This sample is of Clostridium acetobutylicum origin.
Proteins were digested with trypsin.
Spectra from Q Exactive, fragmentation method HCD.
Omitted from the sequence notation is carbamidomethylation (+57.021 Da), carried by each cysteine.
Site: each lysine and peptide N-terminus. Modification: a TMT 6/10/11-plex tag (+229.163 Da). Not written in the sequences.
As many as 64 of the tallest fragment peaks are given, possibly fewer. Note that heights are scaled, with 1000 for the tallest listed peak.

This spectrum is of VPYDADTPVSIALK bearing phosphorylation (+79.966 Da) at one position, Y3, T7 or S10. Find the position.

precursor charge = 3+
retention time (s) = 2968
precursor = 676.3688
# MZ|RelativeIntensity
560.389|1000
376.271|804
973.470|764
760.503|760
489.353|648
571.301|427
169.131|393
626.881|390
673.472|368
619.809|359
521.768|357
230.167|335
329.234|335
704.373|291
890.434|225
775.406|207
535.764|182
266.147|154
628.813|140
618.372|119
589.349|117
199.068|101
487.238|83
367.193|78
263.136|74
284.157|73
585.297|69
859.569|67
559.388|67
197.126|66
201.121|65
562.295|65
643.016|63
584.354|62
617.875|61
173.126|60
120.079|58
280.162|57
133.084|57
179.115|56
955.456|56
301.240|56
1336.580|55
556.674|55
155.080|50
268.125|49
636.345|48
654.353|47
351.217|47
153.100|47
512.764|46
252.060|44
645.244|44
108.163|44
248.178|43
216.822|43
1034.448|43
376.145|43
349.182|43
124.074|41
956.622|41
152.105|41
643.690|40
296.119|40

It sits on T7: VPYDADT[+79.9663]PVSIALK. y5+ at 760.503, y6+ at 859.569 and y7+ at 956.622: consistent with T7, not with S10. Fits T7, not Y3: b4+ at 704.373, b5+ at 775.406 and b6+ at 890.434.

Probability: 0.99
Annotation: 169.13 is internal PV-CO; 173.13 is internal SI-CO; 197.13 is internal PV; 201.12 is internal SI; 230.17 is intact tag; 266.15 is internal PVS-H2O; 284.16 is internal PVS; 301.24 is a1+; 329.23 is b1+; 376.15 is internal PYD; 376.27 is y1+; 489.35 is y2+; 560.39 is y3+; 589.35 is b3+; 673.47 is y4+; 704.37 is b4+; 760.50 is y5+; 775.41 is b5+; 859.57 is y6+; 890.43 is b6+; 956.62 is y7+; 973.47 is b7-H3PO4+; 1336.58 is b10-H2O+